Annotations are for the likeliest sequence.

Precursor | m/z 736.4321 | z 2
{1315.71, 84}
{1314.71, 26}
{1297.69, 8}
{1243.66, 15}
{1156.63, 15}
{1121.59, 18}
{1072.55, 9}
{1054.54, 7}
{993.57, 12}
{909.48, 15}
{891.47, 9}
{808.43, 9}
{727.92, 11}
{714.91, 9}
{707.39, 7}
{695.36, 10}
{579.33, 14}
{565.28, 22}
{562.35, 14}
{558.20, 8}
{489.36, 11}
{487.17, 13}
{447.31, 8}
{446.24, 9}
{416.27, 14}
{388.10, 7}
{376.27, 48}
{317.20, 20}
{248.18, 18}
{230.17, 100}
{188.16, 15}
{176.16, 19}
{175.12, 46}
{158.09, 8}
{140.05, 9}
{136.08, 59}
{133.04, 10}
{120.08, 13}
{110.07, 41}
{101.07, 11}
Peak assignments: 376.27 [y1 +K[TMT6plex]]; 489.36 [y2 +L]; 565.28 [b3 +[TMT6plex]-GYD]; 727.92 [prec-NH3^2+]; 120.08 [imm(F)]; 136.08 [imm(Y)]; 230.17 [cleaved tag]
Best candidate: [TMT6plex]-GYDFTGILK[TMT6plex], 90%
Mods: a TMT 6/10/11-plex tag on the N-terminus and a TMT 6/10/11-plex tag on K9 | Elemental formula: C64[13C]8H112N12[15N]2O18 | Calculated monoisotopic mass: 1470.8488 Da | Explained intensity: 33% | Bonds covered: 3 of 8 | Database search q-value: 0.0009 | Measured neutral mass: 1470.850 Da

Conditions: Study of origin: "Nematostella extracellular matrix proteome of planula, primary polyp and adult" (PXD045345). Source species: Nematostella vectensis. Digested with trypsin. These spectra were measured on Q Exactive.